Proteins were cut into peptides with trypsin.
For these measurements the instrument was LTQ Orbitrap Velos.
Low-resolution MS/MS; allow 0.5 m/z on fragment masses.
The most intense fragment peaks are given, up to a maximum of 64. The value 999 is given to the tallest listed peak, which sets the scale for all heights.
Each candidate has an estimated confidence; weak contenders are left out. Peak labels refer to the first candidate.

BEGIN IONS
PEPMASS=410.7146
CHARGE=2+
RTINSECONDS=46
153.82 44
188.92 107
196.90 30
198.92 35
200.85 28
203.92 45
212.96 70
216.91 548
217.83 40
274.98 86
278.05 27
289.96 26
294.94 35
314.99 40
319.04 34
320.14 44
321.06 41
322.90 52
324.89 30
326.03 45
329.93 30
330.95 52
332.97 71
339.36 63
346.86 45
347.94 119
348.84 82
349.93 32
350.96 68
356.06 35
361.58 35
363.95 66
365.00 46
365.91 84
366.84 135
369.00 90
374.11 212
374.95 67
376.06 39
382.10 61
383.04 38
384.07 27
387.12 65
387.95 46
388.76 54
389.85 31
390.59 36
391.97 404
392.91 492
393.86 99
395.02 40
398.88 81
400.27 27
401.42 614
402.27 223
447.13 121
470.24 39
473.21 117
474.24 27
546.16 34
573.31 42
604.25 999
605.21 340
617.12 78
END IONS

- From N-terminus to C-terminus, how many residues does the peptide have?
  Its length is 8 residues.

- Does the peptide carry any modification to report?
  No, nothing to report.

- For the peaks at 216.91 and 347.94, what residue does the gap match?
  The peaks are 131.03 apart, matching methionine (M) with residue mass 131.04.

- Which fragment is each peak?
  188.92 is a2, 198.92 is b2-H2O, 203.92 is y2, 216.91 is b2, 274.98 is y3, 329.93 is b3-H2O, 347.94 is b3, 374.11 is y4, 374.95 is y4 M+1, 401.42 is precursor-H2O++, 447.13 is b4, 473.21 is y5, 474.24 is y5 M+1, 546.16 is b5, 604.25 is y6, 605.21 is y6 M+1, 617.12 is b6

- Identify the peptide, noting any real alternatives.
  SEMVVAGK, very strong, 98%